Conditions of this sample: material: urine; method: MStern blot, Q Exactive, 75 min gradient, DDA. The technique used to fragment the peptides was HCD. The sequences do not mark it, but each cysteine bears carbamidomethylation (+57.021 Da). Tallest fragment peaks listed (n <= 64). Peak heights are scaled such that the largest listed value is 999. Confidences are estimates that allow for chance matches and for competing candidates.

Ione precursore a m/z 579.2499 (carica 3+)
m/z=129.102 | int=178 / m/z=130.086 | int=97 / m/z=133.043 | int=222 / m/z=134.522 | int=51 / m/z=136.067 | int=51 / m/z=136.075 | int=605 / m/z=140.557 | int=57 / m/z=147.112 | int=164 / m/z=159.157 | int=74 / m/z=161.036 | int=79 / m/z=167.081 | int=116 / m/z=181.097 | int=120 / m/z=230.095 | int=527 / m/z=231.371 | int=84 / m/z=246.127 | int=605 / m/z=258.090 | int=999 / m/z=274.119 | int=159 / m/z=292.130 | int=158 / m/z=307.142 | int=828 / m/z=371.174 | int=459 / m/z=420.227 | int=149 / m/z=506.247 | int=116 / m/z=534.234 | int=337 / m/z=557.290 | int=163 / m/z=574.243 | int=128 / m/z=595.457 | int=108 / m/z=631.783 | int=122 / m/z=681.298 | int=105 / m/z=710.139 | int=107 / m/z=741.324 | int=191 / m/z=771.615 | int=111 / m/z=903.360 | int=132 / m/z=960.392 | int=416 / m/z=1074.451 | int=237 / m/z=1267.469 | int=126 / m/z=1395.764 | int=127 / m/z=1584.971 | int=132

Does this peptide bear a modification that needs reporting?
Negative.

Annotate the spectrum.
129.102 y1-H2O; 130.086 y1-NH3; 133.043 imm. C(cam); 136.075 imm. Y; 147.112 y1; 230.095 a2; 246.127 internal-CL-CO; 258.090 b2; 274.119 internal-CL; 292.130 internal-YQ; 307.142 y2; 371.174 b3; 420.227 y3; 534.234 b4; 557.290 y4; 960.392 y8; 1074.451 y9

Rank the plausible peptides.
- PCLYQNGGCEHICK (confident)

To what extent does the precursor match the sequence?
+0.1 ppm, based on a calculated m/z of 579.2498.

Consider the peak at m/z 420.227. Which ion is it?
m/z: 420.227 | Ion: y3 | Description: the last 3 residues (ICK), charge 1+

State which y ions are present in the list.
y1, y2, y3, y4, y8 and y9.